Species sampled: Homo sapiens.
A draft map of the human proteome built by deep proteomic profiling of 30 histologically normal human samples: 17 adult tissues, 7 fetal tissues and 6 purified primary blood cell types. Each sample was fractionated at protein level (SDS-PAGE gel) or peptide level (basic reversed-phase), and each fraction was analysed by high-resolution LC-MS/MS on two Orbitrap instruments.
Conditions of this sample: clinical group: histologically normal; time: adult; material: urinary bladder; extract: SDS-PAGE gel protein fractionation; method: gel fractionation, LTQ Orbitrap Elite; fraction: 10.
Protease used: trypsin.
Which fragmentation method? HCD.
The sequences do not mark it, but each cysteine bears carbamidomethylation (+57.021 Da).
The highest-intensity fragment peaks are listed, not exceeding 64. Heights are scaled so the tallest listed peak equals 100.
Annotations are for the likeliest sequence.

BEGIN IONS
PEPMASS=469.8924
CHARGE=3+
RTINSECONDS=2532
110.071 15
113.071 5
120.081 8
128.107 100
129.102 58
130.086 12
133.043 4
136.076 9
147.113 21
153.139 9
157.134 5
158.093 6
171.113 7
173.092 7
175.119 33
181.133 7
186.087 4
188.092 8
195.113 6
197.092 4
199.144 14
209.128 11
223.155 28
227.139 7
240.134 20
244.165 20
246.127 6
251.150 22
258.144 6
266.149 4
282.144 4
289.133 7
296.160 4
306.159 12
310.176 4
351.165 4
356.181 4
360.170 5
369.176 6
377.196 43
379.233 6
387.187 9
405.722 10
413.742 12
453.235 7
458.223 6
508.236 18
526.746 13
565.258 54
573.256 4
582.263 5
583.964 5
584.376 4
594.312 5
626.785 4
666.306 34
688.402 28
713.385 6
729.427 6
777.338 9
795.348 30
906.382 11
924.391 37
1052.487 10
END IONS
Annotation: 175.119 is y1, 306.159 is y2, 377.196 is y3, 508.236 is y4, 565.258 is y5, 666.306 is y6, 795.348 is y7, 924.391 is y8, 1052.487 is y9, 526.746 is y9 2+, 626.785 is y11 2+, 227.139 is b2, 356.181 is b3, 158.093 is y1-NH3, 289.133 is y2-NH3, 360.170 is y3-NH3, 777.338 is y7-H2O, 906.382 is y8-H2O, 582.263 is y10-H2O 2+, 209.128 is b2-H2O, 128.107 is a1, 199.144 is a2, 240.134 is internal EK-H2O, 258.144 is internal EK, 369.176 is internal EKE-H2O, 387.187 is internal EKE, 458.223 is internal AEKE
Candidate: [Acetyl]-LAEKEETGMAMR
Est. probability: 0.99
Chemical formula: C57H98N16O21S2
Theoretical neutral mass: 1406.6534 Da
Matched intensity: 58%
Bonds covered: 11 of 11
Taxon: Homo sapiens